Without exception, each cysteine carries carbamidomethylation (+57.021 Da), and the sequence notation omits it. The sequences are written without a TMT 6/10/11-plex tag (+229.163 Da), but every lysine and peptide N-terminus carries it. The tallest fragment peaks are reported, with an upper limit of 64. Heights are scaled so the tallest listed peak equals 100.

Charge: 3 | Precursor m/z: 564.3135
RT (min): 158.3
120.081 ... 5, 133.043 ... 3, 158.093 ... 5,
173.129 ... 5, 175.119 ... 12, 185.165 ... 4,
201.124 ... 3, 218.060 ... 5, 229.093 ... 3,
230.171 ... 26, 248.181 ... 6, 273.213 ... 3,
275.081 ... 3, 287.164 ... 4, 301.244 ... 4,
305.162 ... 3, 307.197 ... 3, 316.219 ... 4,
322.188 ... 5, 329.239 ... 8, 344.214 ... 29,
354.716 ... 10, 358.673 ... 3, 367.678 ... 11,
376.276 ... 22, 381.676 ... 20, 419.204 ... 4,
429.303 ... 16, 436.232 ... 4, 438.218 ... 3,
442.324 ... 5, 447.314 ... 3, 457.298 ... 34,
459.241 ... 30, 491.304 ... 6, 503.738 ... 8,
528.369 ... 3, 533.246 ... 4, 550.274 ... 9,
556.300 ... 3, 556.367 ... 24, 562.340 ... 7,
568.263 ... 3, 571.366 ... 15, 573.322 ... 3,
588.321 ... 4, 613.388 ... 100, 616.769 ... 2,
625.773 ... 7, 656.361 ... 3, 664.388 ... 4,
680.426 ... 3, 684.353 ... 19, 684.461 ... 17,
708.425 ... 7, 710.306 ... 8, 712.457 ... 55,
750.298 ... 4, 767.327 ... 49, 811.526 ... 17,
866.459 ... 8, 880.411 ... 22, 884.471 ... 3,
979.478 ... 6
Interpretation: NIVGVVLGCNNFR
ID confidence: 0.99
PTMs: only the fixed ones
Calculated mass: 1689.9187 Da
Precursor mass error: -0.0 ppm
From protein: Methionine synthase (MTR, Q99707)
Position in protein: 790-802
Species: Homo sapiens
Neutral mass: 1689.919 Da
Residues the ladder does not order: none
Assignments: 175.119: y1, 322.188: y2, 436.232: y3, 550.274: y4, 710.306: y5, 767.327: y6, 880.411: y7, 979.478: y8, 344.214: b1, 457.298: b2, 556.367: b3, 613.388: b4, 712.457: b5, 811.526: b6, 158.093: y1-NH3, 305.162: y2-NH3, 419.204: y3-NH3, 533.246: y4-NH3, 750.298: y6-NH3, 316.219: a1, 429.303: a2, 528.369: a3, 684.461: a5, 218.060: internal-GC, 229.093: internal-NN, 275.081: internal-CN, 120.081: imm F, 133.043: imm C(cam), 230.171: cleaved tag

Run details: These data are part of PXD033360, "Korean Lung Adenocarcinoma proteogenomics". Derived from Homo sapiens. Conditions of this sample: material: lung tissue; clinical group: never-smoker lung adenocarcinoma without EGFR or ALK alteration; extract: tryptic peptides, high-pH reversed-phase fraction, global proteome; fraction: 6. Digestion was done with trypsin. Run on Q Exactive, fragmented with HCD.